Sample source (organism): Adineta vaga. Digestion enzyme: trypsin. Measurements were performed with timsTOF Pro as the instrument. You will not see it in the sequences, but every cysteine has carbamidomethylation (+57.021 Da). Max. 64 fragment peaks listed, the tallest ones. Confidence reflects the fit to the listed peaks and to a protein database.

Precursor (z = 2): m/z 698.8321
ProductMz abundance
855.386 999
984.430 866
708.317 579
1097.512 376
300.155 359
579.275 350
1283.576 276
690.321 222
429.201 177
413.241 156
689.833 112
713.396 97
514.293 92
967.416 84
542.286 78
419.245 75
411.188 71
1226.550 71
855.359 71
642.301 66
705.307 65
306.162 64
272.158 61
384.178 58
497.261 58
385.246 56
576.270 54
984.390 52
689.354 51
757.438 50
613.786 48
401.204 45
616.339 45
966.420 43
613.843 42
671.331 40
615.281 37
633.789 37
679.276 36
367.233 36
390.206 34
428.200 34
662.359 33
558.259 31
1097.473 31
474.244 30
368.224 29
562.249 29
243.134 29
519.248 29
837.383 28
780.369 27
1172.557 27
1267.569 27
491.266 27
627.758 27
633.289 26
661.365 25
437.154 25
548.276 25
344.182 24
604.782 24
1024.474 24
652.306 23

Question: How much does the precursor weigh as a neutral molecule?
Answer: Neutral mass = 2 × (m/z − 1.00728) = 1395.650 Da.

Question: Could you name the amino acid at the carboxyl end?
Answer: Arginine (R).

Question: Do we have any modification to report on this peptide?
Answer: No modifications to list.

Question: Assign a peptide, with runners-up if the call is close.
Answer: IGELEFECLMR (near certain, 99%)

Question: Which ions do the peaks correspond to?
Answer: y6 at 855.386 | y7 at 984.430 | y5 at 708.317 | y8 at 1097.512 | b3 at 300.155 | y4 at 579.275 | y10 at 1283.576 | precursor-NH3^2 at 690.321 | int GELE at 429.201 | b4 at 413.241 | precursor-H2O^2 at 689.833 | a5 at 514.293 | y7-NH3 at 967.416 | b5 at 542.286 | y3 at 419.245 | y9 at 1226.550 | y10^2 at 642.301 | y2 at 306.162 | a3 at 272.158 | a4 at 385.246 | b6 at 689.354 | y9^2 at 613.786 | y7-H2O at 966.420 | b6-H2O at 671.331 | y10-NH3^2 at 633.789 | int LEF at 390.206 | y6^2 at 428.200 | y4-NH3 at 562.249 | int EL at 243.134 | int ELEF at 519.248 | y6-H2O at 837.383 | y10-H2O^2 at 633.289 | int FEC at 437.154 | y9-H2O^2 at 604.782

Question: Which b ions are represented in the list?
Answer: b3, b4, b5 and b6.

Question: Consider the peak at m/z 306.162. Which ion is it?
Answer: m/z 306.162 corresponds to y2, i.e. the last 2 residues (MR), charge 1+.